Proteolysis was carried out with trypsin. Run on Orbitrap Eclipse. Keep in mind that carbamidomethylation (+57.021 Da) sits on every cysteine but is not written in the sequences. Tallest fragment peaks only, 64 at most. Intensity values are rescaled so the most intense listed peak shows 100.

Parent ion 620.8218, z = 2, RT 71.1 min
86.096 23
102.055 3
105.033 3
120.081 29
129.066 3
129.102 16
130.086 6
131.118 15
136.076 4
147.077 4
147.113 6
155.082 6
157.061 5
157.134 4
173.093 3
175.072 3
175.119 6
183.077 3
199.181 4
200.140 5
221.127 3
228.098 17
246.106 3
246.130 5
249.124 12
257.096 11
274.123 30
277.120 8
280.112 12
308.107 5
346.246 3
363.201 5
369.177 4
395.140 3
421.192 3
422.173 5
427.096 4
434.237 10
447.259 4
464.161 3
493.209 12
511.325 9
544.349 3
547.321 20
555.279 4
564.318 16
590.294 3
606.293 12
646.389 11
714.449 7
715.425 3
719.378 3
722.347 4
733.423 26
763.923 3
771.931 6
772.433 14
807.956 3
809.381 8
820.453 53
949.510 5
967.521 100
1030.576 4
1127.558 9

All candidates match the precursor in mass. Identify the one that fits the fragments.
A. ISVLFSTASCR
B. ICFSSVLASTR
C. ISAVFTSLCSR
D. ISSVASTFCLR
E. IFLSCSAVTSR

Chosen: B (ICFSSVLASTR). b and y ion matches: 2 for A, 11 for B, 2 for C, 2 for D and 3 for E.

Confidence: near certain
Annotation:
ion	m/z
imm(L/I)	86.096
imm(F)	120.081
internal SS-CO	147.077
internal SS-H2O	157.061
internal SS	175.072
y1	175.119
a2	246.130
b2	274.123
internal CF-CO	280.112
internal CF	308.107
y3	363.201
internal CFS	395.140
b3	421.192
y4	434.237
y5	547.321
y10-H2O++	555.279
y6	646.389
y7	733.423
y8	820.453
y9-H2O	949.510
y9	967.521
y10	1127.558